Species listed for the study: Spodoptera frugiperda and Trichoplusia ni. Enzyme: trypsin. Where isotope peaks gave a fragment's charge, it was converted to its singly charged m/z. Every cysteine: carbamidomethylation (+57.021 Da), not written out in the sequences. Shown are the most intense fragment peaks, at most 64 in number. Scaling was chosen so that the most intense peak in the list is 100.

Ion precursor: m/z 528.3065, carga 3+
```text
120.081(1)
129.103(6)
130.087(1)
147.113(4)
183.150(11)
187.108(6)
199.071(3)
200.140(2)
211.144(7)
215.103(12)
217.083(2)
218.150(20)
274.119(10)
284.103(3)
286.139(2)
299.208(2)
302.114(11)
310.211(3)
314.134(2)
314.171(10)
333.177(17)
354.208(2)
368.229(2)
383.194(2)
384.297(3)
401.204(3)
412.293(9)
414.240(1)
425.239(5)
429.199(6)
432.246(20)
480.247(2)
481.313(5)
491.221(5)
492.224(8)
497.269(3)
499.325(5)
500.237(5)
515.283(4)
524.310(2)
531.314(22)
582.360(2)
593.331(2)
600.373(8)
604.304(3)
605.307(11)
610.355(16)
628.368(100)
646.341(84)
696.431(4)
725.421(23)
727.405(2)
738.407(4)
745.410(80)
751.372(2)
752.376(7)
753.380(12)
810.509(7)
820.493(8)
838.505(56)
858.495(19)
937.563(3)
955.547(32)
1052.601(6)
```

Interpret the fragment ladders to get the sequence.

Since the precursor at m/z 528.3065 has charge 3+, its neutral mass is 1581.898 Da.

y series, read from the C-terminus, starting from water plus a proton (19.018):
y1 147.113: +128.095 = K
y2 218.150: +71.037 = A
y3 333.177: +115.027 = D
y4 432.246: +99.069 = V
y5 531.314: +99.068 = V
y6 646.341: +115.027 = D
y7 745.410: +99.069 = V
y8 858.495: +113.085 = L/I
y9 955.547: +97.052 = P
What remains between the final y ion and the whole peptide (MH+)? 627.36 = an open gap

b series, read from the N-terminus, beginning at a proton (1.007):
b 299.208: +298.201 = an open gap
b 412.293: +113.085 = L/I
b 499.325: +87.032 = S
b 628.368: +129.043 = E
b 725.421: +97.053 = P
b 838.505: +113.084 = L/I
b 1052.601: +214.096 = a gap (could be D + V, in either order)

Reading, N- to C-terminus: [298.201]LSEPLVDVVDAK (unresolved stretches are given as masses). L stands for leucine or isoleucine, which have the same mass.

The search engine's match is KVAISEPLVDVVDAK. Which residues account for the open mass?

298.201 = KVA (calculated 298.200)
Its calculated mass is 1581.898 Da, and the precursor gives 1581.898.

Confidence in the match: almost certain, 99%
Labelled peaks: [(147.11, "y1"), (218.15, "y2"), (333.18, "y3"), (432.25, "y4"), (531.31, "y5"), (646.34, "y6"), (745.41, "y7"), (858.50, "y8"), (955.55, "y9"), (299.21, "b3"), (412.29, "b4"), (499.33, "b5"), (628.37, "b6"), (725.42, "b7"), (838.51, "b8"), (1052.60, "b10"), (129.10, "y1-H2O"), (130.09, "y1-NH3"), (200.14, "y2-H2O"), (414.24, "y4-H2O"), (727.41, "y7-H2O"), (211.14, "b2-NH3"), (481.31, "b5-H2O"), (610.36, "b6-H2O"), (354.21, "b7-H2O++"), (820.49, "b8-H2O"), (384.30, "a4"), (600.37, "a6"), (810.51, "a8"), (187.11, "internal VD-CO"), (199.07, "internal SE-H2O"), (215.10, "internal VD"), (217.08, "internal SE"), (286.14, "internal VDA"), (310.21, "internal PLV"), (314.13, "internal SEP"), (314.17, "internal VDV"), (401.20, "internal AISE"), (425.24, "internal PLVD"), (429.20, "internal DVVD"), (524.31, "internal PLVDV")]